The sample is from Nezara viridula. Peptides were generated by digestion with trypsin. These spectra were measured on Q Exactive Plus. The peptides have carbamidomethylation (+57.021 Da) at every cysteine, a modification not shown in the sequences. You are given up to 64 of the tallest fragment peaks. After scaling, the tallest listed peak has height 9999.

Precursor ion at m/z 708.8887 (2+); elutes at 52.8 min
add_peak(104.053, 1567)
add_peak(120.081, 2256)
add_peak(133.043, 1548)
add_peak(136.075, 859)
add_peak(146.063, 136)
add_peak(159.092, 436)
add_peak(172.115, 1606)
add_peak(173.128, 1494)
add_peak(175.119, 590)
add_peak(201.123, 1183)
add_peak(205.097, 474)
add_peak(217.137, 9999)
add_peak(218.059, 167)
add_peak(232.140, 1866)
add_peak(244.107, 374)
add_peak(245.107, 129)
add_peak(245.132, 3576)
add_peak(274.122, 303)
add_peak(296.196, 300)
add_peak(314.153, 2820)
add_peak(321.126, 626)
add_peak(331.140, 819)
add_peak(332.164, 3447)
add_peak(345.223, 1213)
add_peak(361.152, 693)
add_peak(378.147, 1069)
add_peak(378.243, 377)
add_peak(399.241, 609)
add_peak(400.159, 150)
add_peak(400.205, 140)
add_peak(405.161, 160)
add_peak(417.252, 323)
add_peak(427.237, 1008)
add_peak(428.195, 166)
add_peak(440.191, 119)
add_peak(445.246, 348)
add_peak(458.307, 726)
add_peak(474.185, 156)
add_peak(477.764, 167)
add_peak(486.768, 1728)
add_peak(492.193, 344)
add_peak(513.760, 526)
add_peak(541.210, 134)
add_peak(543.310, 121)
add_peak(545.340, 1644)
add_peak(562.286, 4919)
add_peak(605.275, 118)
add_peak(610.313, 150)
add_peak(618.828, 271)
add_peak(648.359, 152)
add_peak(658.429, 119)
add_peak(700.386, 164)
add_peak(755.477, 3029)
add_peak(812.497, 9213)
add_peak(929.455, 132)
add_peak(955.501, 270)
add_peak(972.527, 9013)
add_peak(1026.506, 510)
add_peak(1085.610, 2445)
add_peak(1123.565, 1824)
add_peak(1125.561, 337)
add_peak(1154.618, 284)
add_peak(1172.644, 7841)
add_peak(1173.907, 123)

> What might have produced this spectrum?
MISLCGPLSIIGR
Reliability: 99%

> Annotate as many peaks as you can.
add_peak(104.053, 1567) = immonium M
add_peak(120.081, 2256) = ?
add_peak(133.043, 1548) = immonium C(cam)
add_peak(136.075, 859) = ?
add_peak(146.063, 136) = ?
add_peak(159.092, 436) = ?
add_peak(172.115, 1606) = ?
add_peak(173.128, 1494) = int(IS-CO)
add_peak(175.119, 590) = y1
add_peak(201.123, 1183) = int(IS)
add_peak(205.097, 474) = ?
add_peak(217.137, 9999) = a2
add_peak(218.059, 167) = int(CG)
add_peak(232.140, 1866) = y2
add_peak(244.107, 374) = ?
add_peak(245.107, 129) = ?
add_peak(245.132, 3576) = b2
add_peak(274.122, 303) = int(LC)
add_peak(296.196, 300) = ?
add_peak(314.153, 2820) = b3-H2O
add_peak(321.126, 626) = ?
add_peak(331.140, 819) = int(LCG)
add_peak(332.164, 3447) = b3
add_peak(345.223, 1213) = y3
add_peak(361.152, 693) = int(SLC)
add_peak(378.147, 1069) = ?
add_peak(378.243, 377) = y7^2
add_peak(399.241, 609) = ?
add_peak(400.159, 150) = ?
add_peak(400.205, 140) = ?
add_peak(405.161, 160) = ?
add_peak(417.252, 323) = a4
add_peak(427.237, 1008) = b4-H2O
add_peak(428.195, 166) = int(LCGP)
add_peak(440.191, 119) = ?
add_peak(445.246, 348) = b4
add_peak(458.307, 726) = y4
add_peak(474.185, 156) = ?
add_peak(477.764, 167) = y9-H2O^2
add_peak(486.768, 1728) = y9^2
add_peak(492.193, 344) = ?
add_peak(513.760, 526) = ?
add_peak(541.210, 134) = ?
add_peak(543.310, 121) = y10^2
add_peak(545.340, 1644) = y5
add_peak(562.286, 4919) = ?
add_peak(605.275, 118) = b5
add_peak(610.313, 150) = ?
add_peak(618.828, 271) = ?
add_peak(648.359, 152) = ?
add_peak(658.429, 119) = y6
add_peak(700.386, 164) = ?
add_peak(755.477, 3029) = y7
add_peak(812.497, 9213) = y8
add_peak(929.455, 132) = ?
add_peak(955.501, 270) = y9-NH3
add_peak(972.527, 9013) = y9
add_peak(1026.506, 510) = ?
add_peak(1085.610, 2445) = y10
add_peak(1123.565, 1824) = ?
add_peak(1125.561, 337) = ?
add_peak(1154.618, 284) = ?
add_peak(1172.644, 7841) = y11
add_peak(1173.907, 123) = ?

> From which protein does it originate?
Superoxide dismutase [Cu-Zn] (NEZAVI_LOCUS10670, A0A9P0HH54), residues 103 to 115.